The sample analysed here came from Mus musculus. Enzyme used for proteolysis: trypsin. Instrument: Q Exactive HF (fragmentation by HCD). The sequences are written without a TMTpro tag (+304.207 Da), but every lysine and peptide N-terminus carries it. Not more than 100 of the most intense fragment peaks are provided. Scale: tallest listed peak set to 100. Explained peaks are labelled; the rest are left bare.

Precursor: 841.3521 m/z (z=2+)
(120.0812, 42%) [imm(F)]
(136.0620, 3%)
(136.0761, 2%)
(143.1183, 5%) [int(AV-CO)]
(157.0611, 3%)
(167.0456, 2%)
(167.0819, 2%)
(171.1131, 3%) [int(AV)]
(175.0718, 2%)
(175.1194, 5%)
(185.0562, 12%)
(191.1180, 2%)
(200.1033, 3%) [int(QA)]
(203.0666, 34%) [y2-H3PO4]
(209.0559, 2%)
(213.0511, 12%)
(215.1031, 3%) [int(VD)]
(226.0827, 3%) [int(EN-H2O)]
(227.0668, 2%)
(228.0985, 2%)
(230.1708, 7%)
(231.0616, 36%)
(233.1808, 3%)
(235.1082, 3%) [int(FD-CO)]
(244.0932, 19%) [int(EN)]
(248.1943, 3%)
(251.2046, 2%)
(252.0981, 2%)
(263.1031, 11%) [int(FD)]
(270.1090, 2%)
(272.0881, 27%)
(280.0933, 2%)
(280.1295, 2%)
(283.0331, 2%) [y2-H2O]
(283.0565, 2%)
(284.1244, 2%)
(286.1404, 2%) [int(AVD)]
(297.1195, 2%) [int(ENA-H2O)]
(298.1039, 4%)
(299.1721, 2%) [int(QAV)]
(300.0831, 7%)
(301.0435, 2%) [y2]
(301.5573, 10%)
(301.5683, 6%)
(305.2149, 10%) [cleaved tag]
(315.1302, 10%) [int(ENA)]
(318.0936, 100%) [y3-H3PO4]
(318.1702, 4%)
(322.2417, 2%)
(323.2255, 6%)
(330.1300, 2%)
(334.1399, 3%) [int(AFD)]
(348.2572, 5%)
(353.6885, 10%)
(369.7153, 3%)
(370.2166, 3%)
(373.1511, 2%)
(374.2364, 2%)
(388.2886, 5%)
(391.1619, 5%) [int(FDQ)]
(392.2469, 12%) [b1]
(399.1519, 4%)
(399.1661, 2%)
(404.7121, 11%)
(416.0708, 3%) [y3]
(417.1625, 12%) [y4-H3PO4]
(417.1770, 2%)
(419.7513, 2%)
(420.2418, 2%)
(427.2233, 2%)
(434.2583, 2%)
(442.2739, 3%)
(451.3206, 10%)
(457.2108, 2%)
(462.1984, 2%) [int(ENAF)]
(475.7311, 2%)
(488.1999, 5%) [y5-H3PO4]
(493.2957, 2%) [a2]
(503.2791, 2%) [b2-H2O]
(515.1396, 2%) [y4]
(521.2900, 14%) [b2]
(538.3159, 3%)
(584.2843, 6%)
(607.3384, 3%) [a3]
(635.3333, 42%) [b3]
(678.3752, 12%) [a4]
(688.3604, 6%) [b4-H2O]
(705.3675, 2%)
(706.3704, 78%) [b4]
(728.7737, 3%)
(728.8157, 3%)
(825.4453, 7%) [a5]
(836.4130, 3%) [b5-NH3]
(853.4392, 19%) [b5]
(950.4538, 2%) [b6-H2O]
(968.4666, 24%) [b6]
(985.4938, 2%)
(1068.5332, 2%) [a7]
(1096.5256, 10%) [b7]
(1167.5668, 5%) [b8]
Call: SENAFDQAVDS[+79.9663]D
Confidence: secure
Calculated monoisotopic mass: 1680.6841 Da; Error: +3.3 ppm; Share of listed intensity explained: 66%; Cleavages seen: 10 of 11; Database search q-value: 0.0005; From protein: Ectonucleoside triphosphate diphosphohydrolase 3 (Entpd3, Q8BFW6); Protein's organism: Mus musculus; Precursor neutral mass: 1680.690 Da; Stretches of unproven order: S11-D12